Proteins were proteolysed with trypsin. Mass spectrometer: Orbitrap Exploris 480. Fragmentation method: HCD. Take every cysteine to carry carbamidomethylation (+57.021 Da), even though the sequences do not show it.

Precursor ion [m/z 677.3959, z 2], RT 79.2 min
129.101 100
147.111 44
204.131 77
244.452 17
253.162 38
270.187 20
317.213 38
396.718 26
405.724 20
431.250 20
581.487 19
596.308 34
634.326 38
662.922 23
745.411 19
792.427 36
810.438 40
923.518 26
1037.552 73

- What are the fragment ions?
    147.111 y(1)
  204.131 y(2)
  317.213 y(3)
  431.250 y(4)
  270.187 b(2)
  596.308 b(5)
  810.438 b(7)
  405.724 b(7)++
  923.518 b(8)
  1037.552 b(9)
  129.101 y(1)-H2O
  253.162 b(2)-NH3
  792.427 b(7)-H2O
  396.718 b(7)-H2O++

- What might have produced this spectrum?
  IRPNDITINIGK
Match probability: 99%

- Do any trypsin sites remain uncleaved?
  Missed sites: 0.

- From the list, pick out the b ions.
  b2, b5, b7, b8 and b9.

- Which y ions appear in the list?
  y1, y2, y3 and y4.